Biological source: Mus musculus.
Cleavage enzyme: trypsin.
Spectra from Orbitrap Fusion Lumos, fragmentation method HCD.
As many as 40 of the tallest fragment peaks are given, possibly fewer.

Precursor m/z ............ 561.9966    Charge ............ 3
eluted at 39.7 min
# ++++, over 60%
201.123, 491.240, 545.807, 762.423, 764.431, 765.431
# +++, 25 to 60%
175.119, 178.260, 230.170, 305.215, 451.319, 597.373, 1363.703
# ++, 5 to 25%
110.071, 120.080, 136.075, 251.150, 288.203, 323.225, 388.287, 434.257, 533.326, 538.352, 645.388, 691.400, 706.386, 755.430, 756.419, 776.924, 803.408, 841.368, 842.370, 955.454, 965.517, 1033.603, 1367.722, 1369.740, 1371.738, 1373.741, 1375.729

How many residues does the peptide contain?
Number of residues: 9.

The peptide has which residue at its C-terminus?
The residue is arginine (R).

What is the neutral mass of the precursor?
Applying (m/z − 1.00728) × 3 yields 1682.968 Da.

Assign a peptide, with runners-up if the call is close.
(tmtpro)-EVLK(tmtpro)DMGQR (0.98)

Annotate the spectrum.
y(1) = 175.119, intact tag = 305.215, b(1) = 434.257, y(4) = 491.240, b(2) = 533.326, b(5)^2 = 597.373, b(7)^2 = 691.400, b(8)^2 = 755.430

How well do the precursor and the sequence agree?
Error in ppm: +2.7 (calculated m/z 561.9951).